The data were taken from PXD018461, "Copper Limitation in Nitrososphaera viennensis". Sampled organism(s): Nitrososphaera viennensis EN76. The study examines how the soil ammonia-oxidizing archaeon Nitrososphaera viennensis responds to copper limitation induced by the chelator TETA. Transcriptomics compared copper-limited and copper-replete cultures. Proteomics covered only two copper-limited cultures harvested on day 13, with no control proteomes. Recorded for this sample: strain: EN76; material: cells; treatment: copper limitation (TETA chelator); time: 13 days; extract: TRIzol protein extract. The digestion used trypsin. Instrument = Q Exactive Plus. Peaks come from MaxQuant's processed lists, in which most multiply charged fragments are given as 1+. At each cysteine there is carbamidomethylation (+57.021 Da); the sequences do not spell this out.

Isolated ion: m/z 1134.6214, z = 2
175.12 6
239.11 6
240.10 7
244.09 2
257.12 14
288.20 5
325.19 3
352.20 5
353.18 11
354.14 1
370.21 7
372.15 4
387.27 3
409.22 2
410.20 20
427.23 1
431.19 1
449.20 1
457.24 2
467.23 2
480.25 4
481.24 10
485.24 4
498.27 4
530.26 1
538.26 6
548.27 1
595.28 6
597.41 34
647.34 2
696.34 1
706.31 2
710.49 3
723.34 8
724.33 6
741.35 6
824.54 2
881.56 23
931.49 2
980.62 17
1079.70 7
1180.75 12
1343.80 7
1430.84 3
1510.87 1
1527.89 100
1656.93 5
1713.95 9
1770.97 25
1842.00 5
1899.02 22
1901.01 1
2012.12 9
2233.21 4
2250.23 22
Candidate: QQLGAGGEPSYTVVGNIPLVLR (firm)
Calculated mass: 2267.2274 Da
Error: +0.4 ppm
Matched intensity: 90%
Bonds covered: 19 of 21
Source protein: 5-formaminoimidazole-4-carboxamide-1-(Beta)-D-ribofuranosyl 5'-monophosphate ligase (purP1, A0A060HJF9)
Protein positions: 195-216
Species: Nitrososphaera viennensis
What each peak is: 1527.89 is y14, 597.41 is y5, 1770.97 is y17, 881.56 is y8, 1899.02 is y19, 410.20 is b4-NH3, 980.62 is y9, 257.12 is b2, 1180.75 is y11, 353.18 is b3-NH3, 481.24 is b5-NH3, 2012.12 is y20, 1713.95 is y16, 723.34 is b8-H2O, 240.10 is b2-NH3, 1343.80 is y12, 1079.70 is y10, 370.21 is b3, 239.11 is b2-H2O, 724.33 is b8-NH3, 595.28 is b7-NH3, 538.26 is b6-NH3, 175.12 is y1, 741.35 is b8, 1842.00 is y18, 288.20 is y2, 352.20 is b3-H2O, 1656.93 is y15, 480.25 is b5-H2O, 498.27 is b5, 325.19 is internal-NIP, 1430.84 is y13, 387.27 is y3, 710.49 is y6, 409.22 is b4-H2O, 824.54 is y7, 647.34 is internal-PSYTVV, 244.09 is internal-GGE, 449.20 is internal-PSYT, 548.27 is internal-PSYTV, 427.23 is b4, 1510.87 is y14-NH3